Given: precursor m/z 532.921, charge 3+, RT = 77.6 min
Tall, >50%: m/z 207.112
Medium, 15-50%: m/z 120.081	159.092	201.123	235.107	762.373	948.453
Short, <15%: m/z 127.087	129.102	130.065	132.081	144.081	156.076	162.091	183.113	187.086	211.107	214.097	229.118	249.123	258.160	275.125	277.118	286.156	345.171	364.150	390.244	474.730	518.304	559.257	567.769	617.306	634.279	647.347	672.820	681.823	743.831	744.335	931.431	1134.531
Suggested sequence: SFEVWWDEQSRK [secure, 99%]
Modified residues: none
Elemental formula: C73H101N19O22
Calculated mass: 1595.7369 Da
Intensity explained: 84%
Cleavages seen: 8 of 11
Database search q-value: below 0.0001
Protein: [histone H3]-lysine(4) N-trimethyltransferase (LOC113503142, A0A7E5WK94)
Residues: 749-760
Annotated peaks:
m/z 120.081: immonium F
m/z 129.102: y1-H2O
m/z 159.092: immonium W
m/z 201.123: int EV-CO
m/z 207.112: a2
m/z 211.107: int EV-H2O
m/z 229.118: int EV
m/z 235.107: b2
m/z 249.123: int FE-CO
m/z 258.160: int VW-CO
m/z 277.118: int FE
m/z 286.156: int VW
m/z 364.150: b3
m/z 390.244: y3
m/z 474.730: y7++
m/z 518.304: y4
m/z 559.257: y8-NH3++
m/z 567.769: y8++
m/z 617.306: y9++
m/z 647.347: y5
m/z 672.820: y10-H2O++
m/z 681.823: y10++
m/z 762.373: y6
m/z 931.431: y7-NH3
m/z 948.453: y7
m/z 1134.531: y8

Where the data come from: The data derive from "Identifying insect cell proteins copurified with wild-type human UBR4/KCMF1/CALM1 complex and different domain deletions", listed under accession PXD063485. The analysed material came from Trichoplusia ni. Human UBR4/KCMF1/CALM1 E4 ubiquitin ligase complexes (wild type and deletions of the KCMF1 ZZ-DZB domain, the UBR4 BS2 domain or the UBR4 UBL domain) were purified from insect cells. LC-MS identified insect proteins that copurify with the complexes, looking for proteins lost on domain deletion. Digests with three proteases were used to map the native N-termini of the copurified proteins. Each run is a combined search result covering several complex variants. The digest was prepared with trypsin. Recorded with HCD fragmentation (instrument: Orbitrap Exploris 480).